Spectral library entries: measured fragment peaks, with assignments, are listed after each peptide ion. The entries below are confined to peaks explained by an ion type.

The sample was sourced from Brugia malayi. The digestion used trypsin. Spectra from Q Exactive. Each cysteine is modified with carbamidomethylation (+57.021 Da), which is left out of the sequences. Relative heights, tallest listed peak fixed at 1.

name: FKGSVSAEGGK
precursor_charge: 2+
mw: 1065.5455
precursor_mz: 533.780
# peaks
1. mass: 129.10 | y: 1.000 | ann: y_1-H2O
2. mass: 791.39 | y: 0.443 | ann: y_9
3. mass: 120.08 | y: 0.180 | ann: Imm-F
4. mass: 102.06 | y: 0.162 | ann: Imm-E
5. mass: 261.16 | y: 0.137 | ann: y_3
6. mass: 460.24 | y: 0.129 | ann: y_10 2+
7. mass: 204.13 | y: 0.121 | ann: y_2
8. mass: 130.09 | y: 0.089 | ann: y_1-NH3
9. mass: 147.11 | y: 0.087 | ann: y_1
10. mass: 548.27 | y: 0.079 | ann: y_6
11. mass: 276.17 | y: 0.076 | ann: b_2
12. mass: 461.23 | y: 0.045 | ann: y_5
13. mass: 647.33 | y: 0.042 | ann: y_7
14. mass: 390.20 | y: 0.042 | ann: y_4
15. mass: 187.11 | y: 0.039 | ann: y_2-NH3
16. mass: 734.37 | y: 0.032 | ann: y_8
17. mass: 186.12 | y: 0.029 | ann: y_2-H2O
18. mass: 372.19 | y: 0.029 | ann: y_4-H2O
19. mass: 773.38 | y: 0.023 | ann: y_9-H2O
//
Confidence in the match: 99%

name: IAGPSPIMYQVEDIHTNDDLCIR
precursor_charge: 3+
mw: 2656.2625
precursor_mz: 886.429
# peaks
1. mass: 136.08 | y: 1.000 | ann: Imm-Y
2. mass: 110.07 | y: 0.917 | ann: Imm-H
3. mass: 825.05 | y: 0.563 | ann: y_21 3+
4. mass: 175.12 | y: 0.464 | ann: y_1
5. mass: 561.32 | y: 0.345 | ann: y_4
6. mass: 1143.52 | y: 0.343 | ann: y_9
7. mass: 676.34 | y: 0.317 | ann: y_5
8. mass: 1116.52 | y: 0.285 | ann: y_18 2+
9. mass: 806.38 | y: 0.278 | ann: y_20 3+ M+1
10. mass: 1006.46 | y: 0.272 | ann: y_8
11. mass: 185.13 | y: 0.271 | ann: b_2
12. mass: 157.13 | y: 0.260 | ann: a_2
13. mass: 104.05 | y: 0.233 | ann: Imm-M
14. mass: 1500.66 | y: 0.192 | ann: y_12
15. mass: 242.11 | y: 0.184 | ann: int GPS
16. mass: 102.06 | y: 0.183 | ann: Imm-E
17. mass: 224.10 | y: 0.176 | ann: int GPS-H2O
18. mass: 572.26 | y: 0.170 | ann: y_9 2+
19. mass: 905.41 | y: 0.163 | ann: y_7
20. mass: 101.07 | y: 0.160 | ann: Imm-Q
21. mass: 628.81 | y: 0.150 | ann: y_10 2+
22. mass: 1011.45 | y: 0.139 | ann: y_16 2+
23. mass: 1126.50 | y: 0.134 | ann: y_9-NH3
24. mass: 806.04 | y: 0.131 | ann: y_20 3+
//
Confidence in the match: 99%

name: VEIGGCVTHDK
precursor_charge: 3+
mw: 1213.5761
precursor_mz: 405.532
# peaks
1. mass: 110.07 | y: 1.000 | ann: Imm-H
2. mass: 129.10 | y: 0.855 | ann: y_1-H2O
3. mass: 201.12 | y: 0.809 | ann: a_2
4. mass: 133.04 | y: 0.546 | ann: Imm-C(cam)
5. mass: 229.12 | y: 0.517 | ann: b_2
6. mass: 493.74 | y: 0.409 | ann: y_9 2+
7. mass: 147.11 | y: 0.386 | ann: y_1
8. mass: 102.05 | y: 0.354 | ann: Imm-E
9. mass: 437.19 | y: 0.309 | ann: y_8 2+
10. mass: 500.25 | y: 0.274 | ann: y_4
11. mass: 130.09 | y: 0.273 | ann: y_1-NH3
12. mass: 399.20 | y: 0.212 | ann: y_3
13. mass: 262.14 | y: 0.196 | ann: y_2
14. mass: 599.31 | y: 0.173 | ann: y_5
15. mass: 549.25 | y: 0.139 | ann: y_10-H2O 2+
16. mass: 354.14 | y: 0.137 | ann: int THD
17. mass: 275.08 | y: 0.137 | ann: int GGC
18. mass: 338.18 | y: 0.084 | ann: int VTH
//
Confidence in the match: 99%

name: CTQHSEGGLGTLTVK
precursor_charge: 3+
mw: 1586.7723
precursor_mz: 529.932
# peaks
1. mass: 618.38 | y: 1.000 | ann: y_6
2. mass: 110.07 | y: 0.631 | ann: Imm-H
3. mass: 857.32 | y: 0.512 | ann: b_8
4. mass: 147.11 | y: 0.447 | ann: y_1
5. mass: 133.04 | y: 0.366 | ann: a_1
6. mass: 523.93 | y: 0.332 | ann: p-H2O 3+
7. mass: 130.09 | y: 0.279 | ann: y_1-NH3
8. mass: 129.10 | y: 0.275 | ann: y_1-H2O
9. mass: 347.23 | y: 0.232 | ann: y_3
10. mass: 845.50 | y: 0.222 | ann: y_9
11. mass: 246.18 | y: 0.214 | ann: y_2
12. mass: 187.14 | y: 0.192 | ann: int TL-CO
13. mass: 215.14 | y: 0.151 | ann: int TL
14. mass: 102.05 | y: 0.146 | ann: Imm-E
15. mass: 561.36 | y: 0.145 | ann: y_5
16. mass: 460.31 | y: 0.145 | ann: y_4
17. mass: 840.29 | y: 0.144 | ann: b_8-NH3
18. mass: 143.12 | y: 0.143 | ann: int GL-CO
19. mass: 234.09 | y: 0.137 | ann: a_2
20. mass: 429.16 | y: 0.137 | ann: b_8 2+
21. mass: 527.20 | y: 0.114 | ann: b_4
22. mass: 372.14 | y: 0.112 | ann: b_6 2+
23. mass: 101.07 | y: 0.112 | ann: Imm-Q
24. mass: 262.08 | y: 0.110 | ann: b_2
25. mass: 225.10 | y: 0.102 | ann: int HS
26. mass: 197.13 | y: 0.102 | ann: int TL-H2O
27. mass: 159.08 | y: 0.100 | ann: int GT
28. mass: 655.34 | y: 0.095 | ann: y_13-NH3 2+
29. mass: 731.46 | y: 0.087 | ann: y_7
30. mass: 600.37 | y: 0.087 | ann: y_6-H2O
31. mass: 171.11 | y: 0.084 | ann: int GL
32. mass: 654.85 | y: 0.081 | ann: y_13-H2O 2+
33. mass: 373.21 | y: 0.078 | ann: int GTLT
34. mass: 363.14 | y: 0.077 | ann: b_6-H2O 2+
35. mass: 714.37 | y: 0.076 | ann: y_14 2+
36. mass: 788.48 | y: 0.076 | ann: y_8
37. mass: 743.27 | y: 0.072 | ann: b_6
38. mass: 839.31 | y: 0.072 | ann: b_8-H2O
39. mass: 499.21 | y: 0.071 | ann: a_4
40. mass: 217.08 | y: 0.069 | ann: int SE
41. mass: 485.70 | y: 0.069 | ann: b_9 2+
42. mass: 400.65 | y: 0.068 | ann: b_7 2+
43. mass: 614.23 | y: 0.067 | ann: b_5
44. mass: 264.10 | y: 0.066 | ann: b_4 2+
45. mass: 131.08 | y: 0.066 | ann: int GT-CO
46. mass: 307.62 | y: 0.063 | ann: b_5 2+
47. mass: 599.82 | y: 0.062 | ann: y_12 2+
48. mass: 800.29 | y: 0.058 | ann: b_7
//
Confidence in the match: 99%

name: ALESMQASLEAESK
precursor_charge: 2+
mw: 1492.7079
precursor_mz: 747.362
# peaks
1. mass: 157.13 | y: 1.000 | ann: a_2
2. mass: 185.13 | y: 0.698 | ann: b_2
3. mass: 834.42 | y: 0.420 | ann: y_8
4. mass: 234.14 | y: 0.363 | ann: y_2
5. mass: 763.38 | y: 0.353 | ann: y_7
6. mass: 1180.55 | y: 0.343 | ann: y_11
7. mass: 962.48 | y: 0.340 | ann: y_9
8. mass: 434.22 | y: 0.238 | ann: y_4
9. mass: 102.06 | y: 0.197 | ann: Imm-E
10. mass: 314.17 | y: 0.196 | ann: b_3
11. mass: 104.05 | y: 0.190 | ann: Imm-M
12. mass: 1093.52 | y: 0.188 | ann: y_10
13. mass: 1309.59 | y: 0.184 | ann: y_12
14. mass: 243.13 | y: 0.157 | ann: int LE
15. mass: 401.20 | y: 0.156 | ann: b_4
16. mass: 563.27 | y: 0.150 | ann: y_5
17. mass: 129.10 | y: 0.145 | ann: y_1-H2O
18. mass: 199.07 | y: 0.137 | ann: int ES-H2O
19. mass: 383.19 | y: 0.132 | ann: b_4-H2O
20. mass: 345.18 | y: 0.126 | ann: y_3-H2O
21. mass: 676.35 | y: 0.123 | ann: y_6
22. mass: 101.07 | y: 0.117 | ann: Imm-Q
23. mass: 217.08 | y: 0.115 | ann: int ES
24. mass: 147.11 | y: 0.112 | ann: y_1
25. mass: 173.13 | y: 0.105 | ann: int SL-CO
26. mass: 655.30 | y: 0.102 | ann: y_12 2+
27. mass: 363.19 | y: 0.098 | ann: y_3
28. mass: 738.35 | y: 0.091 | ann: p-H2O 2+
29. mass: 945.45 | y: 0.090 | ann: y_9-NH3
30. mass: 260.11 | y: 0.088 | ann: int MQ
31. mass: 201.12 | y: 0.087 | ann: int SL
32. mass: 130.09 | y: 0.085 | ann: y_1-NH3
33. mass: 347.14 | y: 0.081 | ann: int SMQ
34. mass: 330.16 | y: 0.076 | ann: int LES
35. mass: 731.34 | y: 0.074 | ann: b_7
36. mass: 216.13 | y: 0.074 | ann: y_2-H2O
37. mass: 201.09 | y: 0.070 | ann: int EA
38. mass: 191.08 | y: 0.067 | ann: int SM-CO
39. mass: 183.08 | y: 0.066 | ann: int EA-H2O
40. mass: 215.14 | y: 0.065 | ann: int LE-CO
41. mass: 660.30 | y: 0.062 | ann: b_6
42. mass: 189.09 | y: 0.055 | ann: int ES-CO
43. mass: 532.24 | y: 0.054 | ann: b_5
44. mass: 514.23 | y: 0.053 | ann: b_5-H2O
45. mass: 219.08 | y: 0.052 | ann: int SM
46. mass: 200.10 | y: 0.050 | ann: int QA
47. mass: 312.15 | y: 0.050 | ann: int LES-H2O
48. mass: 1291.57 | y: 0.038 | ann: y_12-H2O
49. mass: 173.09 | y: 0.037 | ann: int EA-CO
//
Confidence in the match: 99%

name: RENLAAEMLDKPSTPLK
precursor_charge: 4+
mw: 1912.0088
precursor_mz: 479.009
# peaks
1. mass: 400.19 | y: 1.000 | ann: b_3
2. mass: 513.28 | y: 0.940 | ann: b_4
3. mass: 485.28 | y: 0.546 | ann: a_4
4. mass: 129.10 | y: 0.525 | ann: y_1-H2O
5. mass: 665.36 | y: 0.520 | ann: y_12 2+
6. mass: 584.31 | y: 0.411 | ann: b_5
7. mass: 565.32 | y: 0.338 | ann: y_10 2+
8. mass: 642.38 | y: 0.328 | ann: y_6
9. mass: 201.09 | y: 0.308 | ann: int AE
10. mass: 104.05 | y: 0.261 | ann: Imm-M
11. mass: 173.09 | y: 0.219 | ann: int AE-CO
12. mass: 372.20 | y: 0.213 | ann: a_3
13. mass: 357.25 | y: 0.207 | ann: y_3
14. mass: 629.84 | y: 0.201 | ann: y_11 2+
15. mass: 102.06 | y: 0.199 | ann: Imm-E
16. mass: 147.11 | y: 0.186 | ann: y_1
17. mass: 885.50 | y: 0.175 | ann: y_8
18. mass: 655.35 | y: 0.166 | ann: b_6
19. mass: 130.09 | y: 0.161 | ann: y_1-NH3
20. mass: 556.32 | y: 0.145 | ann: a_5
21. mass: 499.80 | y: 0.128 | ann: y_9 2+
22. mass: 183.15 | y: 0.120 | ann: int PL-CO
23. mass: 701.37 | y: 0.118 | ann: y_13 2+ M+1
24. mass: 185.09 | y: 0.115 | ann: int PS
25. mass: 167.08 | y: 0.115 | ann: int PS-H2O
26. mass: 627.35 | y: 0.114 | ann: a_6
27. mass: 244.13 | y: 0.110 | ann: int DK
28. mass: 260.20 | y: 0.100 | ann: y_2
29. mass: 233.09 | y: 0.093 | ann: int EM-CO
30. mass: 700.87 | y: 0.090 | ann: y_13 2+
31. mass: 292.66 | y: 0.090 | ann: b_5 2+
32. mass: 115.09 | y: 0.089 | ann: int AA-CO
33. mass: 620.83 | y: 0.087 | ann: y_11-H2O 2+
34. mass: 257.14 | y: 0.086 | ann: b_4 2+
35. mass: 286.15 | y: 0.084 | ann: b_2
36. mass: 332.13 | y: 0.076 | ann: int AEM
37. mass: 383.16 | y: 0.076 | ann: b_3-NH3
38. mass: 143.08 | y: 0.075 | ann: int AA
39. mass: 784.39 | y: 0.074 | ann: b_7
40. mass: 770.47 | y: 0.071 | ann: y_7
41. mass: 998.58 | y: 0.065 | ann: y_9
42. mass: 211.14 | y: 0.064 | ann: int PL
43. mass: 269.12 | y: 0.057 | ann: b_2-NH3
44. mass: 443.25 | y: 0.057 | ann: y_8 2+
45. mass: 272.12 | y: 0.055 | ann: int AAE
46. mass: 360.16 | y: 0.052 | ann: int MLD
47. mass: 199.11 | y: 0.050 | ann: int TP
48. mass: 261.09 | y: 0.042 | ann: int EM
49. mass: 112.09 | y: 0.042 | ann: Imm-R-NH3
50. mass: 385.74 | y: 0.039 | ann: y_7 2+
//
Confidence in the match: 99%